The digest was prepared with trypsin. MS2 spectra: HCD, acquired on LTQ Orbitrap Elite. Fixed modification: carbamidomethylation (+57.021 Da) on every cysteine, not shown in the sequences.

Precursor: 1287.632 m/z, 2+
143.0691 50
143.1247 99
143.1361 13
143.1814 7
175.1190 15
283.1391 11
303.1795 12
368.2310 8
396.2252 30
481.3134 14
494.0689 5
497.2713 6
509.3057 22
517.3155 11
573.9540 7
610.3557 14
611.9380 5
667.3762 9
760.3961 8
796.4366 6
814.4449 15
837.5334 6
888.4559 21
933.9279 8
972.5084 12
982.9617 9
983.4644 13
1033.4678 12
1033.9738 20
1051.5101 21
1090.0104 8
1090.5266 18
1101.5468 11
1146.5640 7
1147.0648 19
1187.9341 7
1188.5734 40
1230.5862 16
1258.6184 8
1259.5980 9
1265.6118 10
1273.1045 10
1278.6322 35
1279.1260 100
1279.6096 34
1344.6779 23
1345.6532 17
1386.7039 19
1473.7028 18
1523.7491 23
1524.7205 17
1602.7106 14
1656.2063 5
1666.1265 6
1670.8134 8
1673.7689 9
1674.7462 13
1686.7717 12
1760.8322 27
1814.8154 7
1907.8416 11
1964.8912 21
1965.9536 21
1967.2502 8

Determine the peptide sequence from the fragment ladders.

The precursor at m/z 1287.632, charge 2+, has a neutral mass of 2573.249 Da.

y series, C-terminal end first, starting from the mass of water plus a proton (19.018):
y1 175.1190: +156.1012 = R
y2 303.1795: +128.0605 = Q
y4 517.3155: +214.1360 = a mass that would fit L/I + T
y6 760.3961: +243.0806 = a mass that would fit D + Q, or E + N
y7 888.4559: +128.0598 = Q
y8 1051.5101: +163.0542 = Y
y9 1188.5734: +137.0633 = H
y ion 1344.6779: +156.1045 = a mass that would fit R, or G + V
y ion 1473.7028: +129.0249 = E
y ion 1673.7689: +200.0661 = a mass that would fit A + E
y ion 1964.8912: +291.1223 = a mass that would fit Q + Y
MH+ minus the last y ion: 609.37 = a stretch of undetermined residues

b series, N-terminal end first, starting from the mass of a proton (1.007):
b ion 283.1391: +282.1318 = a stretch of undetermined residues
b ion 396.2252: +113.0861 = L/I
b ion 509.3057: +113.0805 = L/I
b ion 610.3557: +101.0500 = T
b ion 667.3762: +57.0205 = G
b ion 814.4449: +147.0687 = F
b ion 972.5084: +158.0635 = a mass that would fit A + S, or G + T
b ion 1101.5468: +129.0384 = E
b ion 1230.5862: +129.0394 = E
b ion 1523.7491: +293.1629 = a mass that would fit H + R

From b 814.4449, y 1673.7689 and the neutral mass: 87.05 = S
From b 972.5084, y 1673.7689 and the neutral mass: 71.01 = A

So far the sequence reads [gap 282.1318]LLTGFSAEE[gap 156.1045]HYQ[gap 243.0806][gap 214.1360]QR, with masses in place of the unread parts. L stands for leucine or isoleucine, which have the same mass.

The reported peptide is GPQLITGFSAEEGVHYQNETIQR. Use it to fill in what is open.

282.1318 Da is GPQ, whose residues add up to 282.133.
156.1045 Da is GV, whose residues add up to 156.090.
243.0806 Da is NE, whose residues add up to 243.086.
214.1360 Da is TI, whose residues add up to 214.132.
Calculated mass 2573.251 Da; observed 2573.249 Da.

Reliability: 99%
Assignments:
175.1190	y1
283.1391	b3
303.1795	y2
368.2310	a4
396.2252	b4
481.3134	a5
509.3057	b5
517.3155	y4
610.3557	b6
667.3762	b7
760.3961	y6
796.4366	b8-H2O
814.4449	b8
888.4559	y7
972.5084	b10
982.9617	y17^2
983.4644	y17^2+i
1033.4678	y18^2
1033.9738	y18^2+i
1051.5101	y8
1090.0104	y19^2
1101.5468	b11
1146.5640	y20^2
1188.5734	y9
1230.5862	b12
1278.6322	precursor-H2O^2
1279.1260	precursor-NH3^2
1344.6779	y11
1386.7039	b14
1473.7028	y12
1523.7491	b15
1673.7689	y14
1760.8322	y15
1964.8912	y17